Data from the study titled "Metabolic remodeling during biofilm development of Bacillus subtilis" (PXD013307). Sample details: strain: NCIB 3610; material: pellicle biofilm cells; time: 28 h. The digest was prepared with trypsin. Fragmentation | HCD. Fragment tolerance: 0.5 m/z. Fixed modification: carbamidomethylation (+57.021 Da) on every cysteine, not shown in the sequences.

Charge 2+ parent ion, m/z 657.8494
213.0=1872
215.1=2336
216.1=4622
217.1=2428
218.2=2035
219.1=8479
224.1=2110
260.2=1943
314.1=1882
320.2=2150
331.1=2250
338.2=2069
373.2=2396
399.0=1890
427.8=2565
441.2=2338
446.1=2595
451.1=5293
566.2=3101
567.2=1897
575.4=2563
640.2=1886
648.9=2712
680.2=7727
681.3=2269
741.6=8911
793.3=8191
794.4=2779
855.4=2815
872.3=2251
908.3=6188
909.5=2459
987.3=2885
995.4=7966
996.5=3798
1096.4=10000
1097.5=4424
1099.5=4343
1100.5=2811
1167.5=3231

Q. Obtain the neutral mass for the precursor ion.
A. The m/z less the proton mass (1.00728), all multiplied by 2, is 1313.684 Da.

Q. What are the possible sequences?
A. SQDENPTGLLLK
How sure: 0.99

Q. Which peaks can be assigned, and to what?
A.
216.1	b2
260.2	y2
314.1	b3-NH3
331.1	b3
373.2	y3
648.9	parent-H2O^2
741.6	y7
855.4	y8
1099.5	y10
1100.5	y10 13C

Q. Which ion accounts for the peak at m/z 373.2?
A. The ion y3 gives the peak at m/z 373.2; it corresponds to the last 3 residues (LLK), charge 1+.

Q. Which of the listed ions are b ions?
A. b2 and b3.

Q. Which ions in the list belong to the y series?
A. y2, y3, y7, y8 and y10.

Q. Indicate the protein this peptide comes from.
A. 2-dehydro-3-deoxygluconokinase (kdgK, P50845), residues 83 to 94.